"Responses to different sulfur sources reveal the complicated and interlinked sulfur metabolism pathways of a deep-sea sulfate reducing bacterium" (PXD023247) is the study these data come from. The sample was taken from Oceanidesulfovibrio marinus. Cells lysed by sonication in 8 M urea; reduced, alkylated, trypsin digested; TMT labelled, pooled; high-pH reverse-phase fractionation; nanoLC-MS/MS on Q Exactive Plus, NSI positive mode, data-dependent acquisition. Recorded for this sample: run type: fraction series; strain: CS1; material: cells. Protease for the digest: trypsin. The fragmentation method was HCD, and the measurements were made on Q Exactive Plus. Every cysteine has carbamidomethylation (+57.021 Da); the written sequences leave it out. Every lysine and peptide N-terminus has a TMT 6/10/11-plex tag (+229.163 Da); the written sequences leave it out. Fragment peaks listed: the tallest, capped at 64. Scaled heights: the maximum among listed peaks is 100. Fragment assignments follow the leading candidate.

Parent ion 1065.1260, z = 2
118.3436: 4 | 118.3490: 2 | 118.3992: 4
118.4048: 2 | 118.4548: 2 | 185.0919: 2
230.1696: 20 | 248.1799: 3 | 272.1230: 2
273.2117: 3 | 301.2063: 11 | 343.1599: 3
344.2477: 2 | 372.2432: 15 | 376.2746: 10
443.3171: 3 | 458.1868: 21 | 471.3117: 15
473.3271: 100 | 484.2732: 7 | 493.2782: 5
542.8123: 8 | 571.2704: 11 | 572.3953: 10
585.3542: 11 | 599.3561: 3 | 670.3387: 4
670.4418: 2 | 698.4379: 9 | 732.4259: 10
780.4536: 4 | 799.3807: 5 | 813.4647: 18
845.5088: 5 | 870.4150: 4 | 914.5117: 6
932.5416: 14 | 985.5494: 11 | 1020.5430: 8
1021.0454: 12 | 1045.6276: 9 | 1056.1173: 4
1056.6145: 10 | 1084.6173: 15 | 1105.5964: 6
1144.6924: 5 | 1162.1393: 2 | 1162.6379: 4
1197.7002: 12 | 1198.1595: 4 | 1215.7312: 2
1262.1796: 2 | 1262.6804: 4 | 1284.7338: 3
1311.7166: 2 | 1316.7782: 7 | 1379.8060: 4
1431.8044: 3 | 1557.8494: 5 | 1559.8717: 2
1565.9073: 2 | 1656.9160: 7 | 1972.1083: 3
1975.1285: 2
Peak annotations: 376.2746: y1 +K, 473.3271: y2 +P, 572.3953: y3 +V, 732.4259: y4 +C, 845.5088: y5 +L, 932.5416: y6 +S, 1045.6276: y7 +I, 1144.6924: y8 +V, 1215.7312: y9 +A, 1316.7782: y10 +T, 1431.8044: y11 +D, 301.2063: b1 +A, 372.2432: b2 +A, 471.3117: b3 +V, 585.3542: b4 +N, 698.4379: b5 +L, 813.4647: b6 +D, 914.5117: b7 +T, 985.5494: b8 +A, 1084.6173: b9 +V, 1197.7002: b10 +I, 1284.7338: b11 +S, 1557.8494: b13 +LC, 1656.9160: b14 +V, 1379.8060: b12-H2O, 273.2117: a1, 344.2477: a2, 443.3171: a3, 670.4418: a5, 1056.1173: precursor-H2O++, 1056.6145: precursor-NH3++, 343.1599: internal NLD, 230.1696: cleaved tag
Interpretation: AAVNLDTAVISLCVPK, probability 99%
Modifications: only the fixed ones; Monoisotopic mass: 2128.2332 Da; Mass error: +2.0 ppm; Matched intensity: 71%